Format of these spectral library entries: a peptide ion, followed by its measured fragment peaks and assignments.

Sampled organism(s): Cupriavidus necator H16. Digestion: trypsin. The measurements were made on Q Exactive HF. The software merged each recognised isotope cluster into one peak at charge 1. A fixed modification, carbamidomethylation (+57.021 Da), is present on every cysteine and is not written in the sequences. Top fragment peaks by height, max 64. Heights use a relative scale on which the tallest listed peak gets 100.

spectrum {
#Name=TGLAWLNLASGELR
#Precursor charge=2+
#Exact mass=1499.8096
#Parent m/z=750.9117
m/z | relative abundance | label
130.066 | 7 | 
131.082 | 4 | a2
132.081 | 6 | 
143.119 | 5 | internal GL-CO
156.113 | 4 | 
157.134 | 5 | internal LA-CO
158.093 | 5 | y1-NH3
159.077 | 35 | b2
159.092 | 46 | imm(W)
171.113 | 6 | internal GL
175.119 | 31 | y1
185.091 | 3 | 
185.128 | 3 | internal LA
187.070 | 4 | internal GE
187.087 | 8 | 
199.182 | 3 | 
210.010 | 7 | 
210.035 | 8 | 
212.104 | 4 | 
213.160 | 3 | 
227.138 | 16 | 
228.135 | 8 | internal LN
230.129 | 9 | internal AW-CO
242.151 | 6 | internal GLA
244.166 | 4 | a3
254.150 | 16 | b3-H2O
258.124 | 28 | internal AW
272.160 | 100 | b3
288.203 | 38 | y2
298.172 | 6 | 
300.134 | 7 | 
300.172 | 6 | internal WL
315.201 | 11 | a4
325.185 | 15 | b4-H2O
340.222 | 3 | 
341.220 | 3 | internal LNL
343.198 | 36 | b4
371.209 | 6 | internal LAW
382.212 | 4 | 
398.182 | 5 | 
411.262 | 5 | 
413.216 | 17 | 
416.191 | 5 | 
474.266 | 11 | y4
483.269 | 5 | 
484.255 | 12 | 
501.281 | 10 | a5
511.267 | 8 | b5-H2O
529.275 | 15 | b5
544.275 | 3 | y5-NH3
561.299 | 26 | y5
597.335 | 4 | 
632.336 | 50 | y6
642.362 | 6 | b6
739.377 | 3 | b7-NH3
745.422 | 28 | y7
842.435 | 6 | y8-NH3
859.464 | 91 | y8
955.516 | 3 | y9-NH3
972.332 | 3 | 
972.548 | 90 | y9
972.770 | 4 | 
1158.630 | 75 | y10
1229.663 | 32 | y11
}
Certainty: almost certain

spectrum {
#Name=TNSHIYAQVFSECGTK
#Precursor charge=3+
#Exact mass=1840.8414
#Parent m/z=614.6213
m/z | relative abundance | label
101.071 | 21 | imm(Q)
103.054 | 7 | 
110.072 | 10 | imm(H)
120.081 | 100 | imm(F)
129.066 | 6 | 
129.103 | 17 | y1-H2O
130.086 | 6 | y1-NH3
133.043 | 6 | imm(C(cam))
136.076 | 22 | imm(Y)
147.112 | 10 | y1
155.117 | 3 | 
181.061 | 3 | 
183.113 | 6 | 
200.103 | 5 | internal AQ
200.140 | 6 | internal QV-CO
207.113 | 6 | internal YA-CO
212.347 | 3 | 
212.370 | 4 | 
216.098 | 4 | b2
219.149 | 4 | internal VF-CO
223.156 | 3 | 
225.099 | 5 | internal SH
228.134 | 3 | internal QV
230.150 | 4 | y2-H2O
232.140 | 4 | 
235.108 | 5 | internal YA
241.155 | 3 | 
247.146 | 2 | internal VF
248.160 | 4 | y2
269.149 | 5 | 
272.106 | 8 | 
301.096 | 3 | internal CGT-H2O
305.249 | 3 | 
319.107 | 4 | internal CGT
338.183 | 5 | internal SHI
339.140 | 3 | internal NSH
344.670 | 3 | 
383.139 | 6 | 
401.148 | 6 | 
412.194 | 5 | a4
440.188 | 17 | b4
465.213 | 23 | y4
475.224 | 6 | 
486.242 | 3 | 
514.234 | 5 | 
525.279 | 5 | a5
546.263 | 15 | 
553.276 | 24 | b5
571.262 | 3 | 
594.255 | 10 | y5
659.346 | 3 | 
663.275 | 3 | y6-H2O
681.288 | 44 | y6
699.322 | 3 | 
716.357 | 20 | 
717.344 | 4 | 
787.375 | 17 | b7
804.401 | 7 | 
810.344 | 5 | y7-H2O
828.357 | 45 | y7
915.427 | 22 | b8
927.425 | 15 | y8
958.492 | 3 | 
1014.501 | 6 | b9
}
Certainty: almost certain

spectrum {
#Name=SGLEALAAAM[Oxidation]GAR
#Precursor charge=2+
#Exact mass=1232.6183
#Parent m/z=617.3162
m/z | relative abundance | label
102.055 | 41 | imm(E)
115.884 | 18 | 
119.128 | 17 | 
120.081 | 41 | 
129.102 | 34 | 
136.076 | 64 | 
143.118 | 74 | 
171.113 | 31 | 
173.092 | 18 | 
175.119 | 28 | y1
201.087 | 54 | 
213.124 | 20 | 
215.139 | 17 | 
240.135 | 20 | b3-H2O
243.133 | 23 | 
258.109 | 37 | 
258.145 | 75 | b3
314.170 | 19 | internal LEA
343.198 | 21 | 
369.177 | 20 | b4-H2O
440.216 | 20 | b5-H2O
458.219 | 28 | b5
521.246 | 33 | y5
528.288 | 28 | y6-CH4SO
577.303 | 27 | 
592.289 | 57 | y6
599.326 | 77 | y7-CH4SO
663.319 | 100 | y7
712.408 | 39 | y8-CH4SO
776.400 | 30 | y8
783.442 | 45 | y9-CH4SO
847.441 | 61 | y9
862.469 | 39 | 
1361.464 | 21 | 
}
Certainty: almost certain